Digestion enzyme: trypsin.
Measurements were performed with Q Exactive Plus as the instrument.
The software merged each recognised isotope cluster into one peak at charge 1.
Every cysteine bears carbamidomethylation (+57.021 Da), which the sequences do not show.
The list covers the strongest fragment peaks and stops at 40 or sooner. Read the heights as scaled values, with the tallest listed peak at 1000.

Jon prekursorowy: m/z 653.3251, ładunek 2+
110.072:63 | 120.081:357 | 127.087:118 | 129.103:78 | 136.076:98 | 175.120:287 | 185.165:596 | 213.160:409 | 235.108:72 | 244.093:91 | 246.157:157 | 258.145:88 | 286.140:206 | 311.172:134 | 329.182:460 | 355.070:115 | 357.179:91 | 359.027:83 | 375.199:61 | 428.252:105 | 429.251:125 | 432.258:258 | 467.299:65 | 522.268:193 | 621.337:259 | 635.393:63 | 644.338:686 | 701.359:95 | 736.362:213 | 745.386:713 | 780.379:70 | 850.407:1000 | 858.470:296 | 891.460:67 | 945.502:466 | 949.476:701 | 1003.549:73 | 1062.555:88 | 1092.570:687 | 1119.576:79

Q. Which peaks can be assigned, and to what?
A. 120.081 is imm. F | 175.120 is y1 | 244.093 is b3 | 246.157 is y2 | 286.140 is N(+0.98)GL internal | 329.182 is a4 | 357.179 is b4 | 375.199 is y3 | 522.268 is y4 | 621.337 is y5 | 736.362 is y6 | 850.407 is y7 | 949.476 is y8 | 1062.555 is y9 | 1119.576 is y10

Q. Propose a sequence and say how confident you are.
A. AN(+0.98)GLVNDVFEAR 98%